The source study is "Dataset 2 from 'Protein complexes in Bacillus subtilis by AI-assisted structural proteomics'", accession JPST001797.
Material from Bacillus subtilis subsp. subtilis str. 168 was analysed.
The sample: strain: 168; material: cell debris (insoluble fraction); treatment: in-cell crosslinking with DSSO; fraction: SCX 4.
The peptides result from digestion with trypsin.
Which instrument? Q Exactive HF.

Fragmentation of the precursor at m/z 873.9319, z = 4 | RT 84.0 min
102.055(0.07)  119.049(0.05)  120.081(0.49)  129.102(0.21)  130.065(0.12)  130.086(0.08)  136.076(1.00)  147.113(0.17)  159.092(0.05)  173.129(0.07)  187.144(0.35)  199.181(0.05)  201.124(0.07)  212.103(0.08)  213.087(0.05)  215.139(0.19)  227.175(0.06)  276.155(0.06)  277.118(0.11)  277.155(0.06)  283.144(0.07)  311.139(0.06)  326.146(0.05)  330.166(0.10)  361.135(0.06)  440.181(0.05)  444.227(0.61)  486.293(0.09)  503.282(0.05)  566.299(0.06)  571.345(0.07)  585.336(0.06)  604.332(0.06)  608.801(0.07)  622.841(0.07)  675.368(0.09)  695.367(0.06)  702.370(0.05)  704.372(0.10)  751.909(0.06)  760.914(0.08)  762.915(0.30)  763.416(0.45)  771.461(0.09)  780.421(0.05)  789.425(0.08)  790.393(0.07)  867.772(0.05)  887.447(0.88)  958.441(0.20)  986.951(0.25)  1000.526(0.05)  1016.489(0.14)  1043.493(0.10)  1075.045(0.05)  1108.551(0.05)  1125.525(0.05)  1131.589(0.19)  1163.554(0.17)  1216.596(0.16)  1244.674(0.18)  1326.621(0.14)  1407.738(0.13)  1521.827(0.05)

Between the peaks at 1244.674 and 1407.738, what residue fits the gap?
Observed difference: 163.064. Matching residue: tyrosine (Y). Residue mass: 163.063.

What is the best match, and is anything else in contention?
- KIDTLSITGSDLYLGPNNTYYFEPDATNLEK, probability 0.99

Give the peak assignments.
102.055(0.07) [Imm-E]  119.049(0.05) [?]  120.081(0.49) [Imm-F]  129.102(0.21) [y_1-H2O]  130.065(0.12) [?]  130.086(0.08) [y_1-NH3]  136.076(1.00) [Imm-Y]  147.113(0.17) [y_1]  159.092(0.05) [?]  173.129(0.07) [LS-CO internal]  187.144(0.35) [TL-CO internal]  199.181(0.05) [?]  201.124(0.07) [LS internal]  212.103(0.08) [PN internal]  213.087(0.05) [PD internal]  215.139(0.19) [TL internal]  227.175(0.06) [?]  276.155(0.06) [y_2]  277.118(0.11) [FE internal]  277.155(0.06) [LY internal]  283.144(0.07) [YF-CO internal]  311.139(0.06) [YF internal]  326.146(0.05) [PNN internal]  330.166(0.10) [IDT internal]  361.135(0.06) [TGSD internal]  440.181(0.05) [YFE internal]  444.227(0.61) [y_8²⁺]  486.293(0.09) [?]  503.282(0.05) [y_4]  566.299(0.06) [b_11²⁺]  571.345(0.07) [b_5]  585.336(0.06) [?]  604.332(0.06) [y_5]  608.801(0.07) [?]  622.841(0.07) [b_12²⁺]  675.368(0.09) [y_6]  695.367(0.06) [b_13-H2O²⁺]  702.370(0.05) [?]  704.372(0.10) [b_13²⁺]  751.909(0.06) [b_14-H2O²⁺]  760.914(0.08) [b_14²⁺]  762.915(0.30) [?]  763.416(0.45) [?]  771.461(0.09) [b_7]  780.421(0.05) [b_15-H2O²⁺]  789.425(0.08) [b_15²⁺]  790.393(0.07) [y_7]  867.772(0.05) [?]  887.447(0.88) [y_8]  958.441(0.20) [y_16²⁺]  986.951(0.25) [y_17²⁺]  1000.526(0.05) [?]  1016.489(0.14) [y_9]  1043.493(0.10) [y_18²⁺]  1075.045(0.05) [b_20-H2O²⁺]  1108.551(0.05) [?]  1125.525(0.05) [?]  1131.589(0.19) [b_11]  1163.554(0.17) [y_10]  1216.596(0.16) [?]  1244.674(0.18) [b_12]  1326.621(0.14) [y_11]  1407.738(0.13) [b_13]  1521.827(0.05) [?]